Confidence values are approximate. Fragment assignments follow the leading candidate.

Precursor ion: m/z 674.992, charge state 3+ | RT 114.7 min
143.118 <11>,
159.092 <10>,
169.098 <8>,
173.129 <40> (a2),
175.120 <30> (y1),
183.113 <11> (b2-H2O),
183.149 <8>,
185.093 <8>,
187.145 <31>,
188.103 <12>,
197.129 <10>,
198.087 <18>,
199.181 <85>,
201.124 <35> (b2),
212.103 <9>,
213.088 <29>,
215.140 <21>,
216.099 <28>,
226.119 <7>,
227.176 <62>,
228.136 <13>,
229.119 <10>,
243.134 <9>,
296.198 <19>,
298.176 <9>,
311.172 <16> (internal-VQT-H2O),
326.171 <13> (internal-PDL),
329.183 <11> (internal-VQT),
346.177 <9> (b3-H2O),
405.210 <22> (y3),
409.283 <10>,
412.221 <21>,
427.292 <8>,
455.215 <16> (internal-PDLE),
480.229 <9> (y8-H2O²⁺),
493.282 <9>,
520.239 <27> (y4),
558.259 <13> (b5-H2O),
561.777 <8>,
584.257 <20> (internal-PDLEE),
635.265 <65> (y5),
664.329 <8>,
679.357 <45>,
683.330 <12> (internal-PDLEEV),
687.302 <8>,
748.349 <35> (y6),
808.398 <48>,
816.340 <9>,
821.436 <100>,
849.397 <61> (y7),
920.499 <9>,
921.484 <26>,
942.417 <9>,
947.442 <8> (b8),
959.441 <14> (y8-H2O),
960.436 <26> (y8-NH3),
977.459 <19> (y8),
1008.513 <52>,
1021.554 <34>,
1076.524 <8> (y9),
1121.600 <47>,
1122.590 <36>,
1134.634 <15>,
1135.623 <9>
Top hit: ISYPDLEEVQTLDDTER (very strong)
Molecular formula: C86H135N21O35 | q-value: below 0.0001 | From protein: Deoxyuridine 5'-triphosphate nucleotidohydrolase (Dut, Q9CQ43) | Organism: Mus musculus | Measured neutral mass: 2021.954 Da
Apparently also in the isolation window: LILSLEGGYNLR/2 at m/z 674.39, with b2 = 227.176; b4 = 427.292; y6 = 679.357; y7 = 808.398; y8 = 921.484; y9 = 1008.513; y10 = 1121.600

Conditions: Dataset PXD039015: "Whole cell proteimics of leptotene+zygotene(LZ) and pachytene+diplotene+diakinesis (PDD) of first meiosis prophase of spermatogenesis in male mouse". The biological material was derived from Mus musculus. Proteins were proteolysed with trypsin. Instrument = Q Exactive Plus; fragmentation = HCD.